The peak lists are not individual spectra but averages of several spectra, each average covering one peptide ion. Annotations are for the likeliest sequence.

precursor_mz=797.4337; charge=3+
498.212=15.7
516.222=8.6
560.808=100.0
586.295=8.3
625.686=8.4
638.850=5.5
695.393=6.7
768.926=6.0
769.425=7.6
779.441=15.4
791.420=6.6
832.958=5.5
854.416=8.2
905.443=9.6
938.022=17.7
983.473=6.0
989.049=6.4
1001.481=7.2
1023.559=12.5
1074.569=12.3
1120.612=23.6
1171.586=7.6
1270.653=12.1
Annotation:
560.81  y10++
1120.61  y10
938.02  y17++
498.21  b5-H2O
779.44  y7
1023.56  y9
1074.57  y20++
1270.65  b12
516.22  b5
854.42  b8
769.43  y14++ 13C
1171.59  b11
1001.48  b9
695.39  y13++
791.42  prec-H2O+++
983.47  b9-H2O
768.93  y14++
832.96  y15++
638.85  y12++
Sequences that fit:
1. ELGDTPLQFLGVPPFPASHLVR: 90%
Backbone bonds with an ion: 10 of 21

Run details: The sample was sourced from Zea mays. The technique used to fragment the peptides was CID.